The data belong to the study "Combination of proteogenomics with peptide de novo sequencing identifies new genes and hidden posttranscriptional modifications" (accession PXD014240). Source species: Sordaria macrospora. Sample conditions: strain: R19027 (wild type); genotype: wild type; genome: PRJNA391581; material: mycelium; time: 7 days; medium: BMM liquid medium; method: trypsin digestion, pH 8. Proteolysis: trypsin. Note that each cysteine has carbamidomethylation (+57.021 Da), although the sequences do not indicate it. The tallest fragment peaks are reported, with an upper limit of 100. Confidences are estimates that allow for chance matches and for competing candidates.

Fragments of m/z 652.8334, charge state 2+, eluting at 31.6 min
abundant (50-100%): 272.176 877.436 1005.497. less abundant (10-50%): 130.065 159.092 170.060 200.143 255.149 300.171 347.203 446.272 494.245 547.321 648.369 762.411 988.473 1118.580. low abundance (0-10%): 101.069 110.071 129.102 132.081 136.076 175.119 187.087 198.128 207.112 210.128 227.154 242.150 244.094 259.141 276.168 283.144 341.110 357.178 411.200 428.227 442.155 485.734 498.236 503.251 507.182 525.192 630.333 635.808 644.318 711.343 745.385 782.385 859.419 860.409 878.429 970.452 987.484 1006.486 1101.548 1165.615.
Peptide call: WLQDNTTVATR (confidence 0.99)
Modifications: none; Calculated monoisotopic mass: 1303.6521 Da; Intensity explained: 76%; Cleavages seen: 10 of 10; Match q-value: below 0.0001; Source protein: CDP-diacylglycerol--glycerol-3-phosphate 3-phosphatidyltransferase (SMACR_03212, A0A8S9A731); Residues: 494-504; Protein's organism: Sordaria macrospora; Precursor neutral mass: 1303.652 Da
Fragment ions:
- immonium W, 159.09
- y(1), 175.12
- internal LQ, 242.15
- internal QD, 244.09
- y(2)-NH3, 259.14
- a(2), 272.18
- y(2), 276.17
- b(2), 300.17
- y(3), 347.20
- internal LQD, 357.18
- b(3)-NH3, 411.20
- b(3), 428.23
- y(4), 446.27
- y(9)-H2O++, 494.25
- y(9)++, 503.25
- y(5), 547.32
- p-NH3++, 644.32
- y(6), 648.37
- y(7)-NH3, 745.39
- y(7), 762.41
- y(8)-H2O, 859.42
- y(8)-NH3, 860.41
- y(8), 877.44
- y(9)-H2O, 987.48
- y(9)-NH3, 988.47
- y(9), 1005.50
- y(10)-NH3, 1101.55
- y(10), 1118.58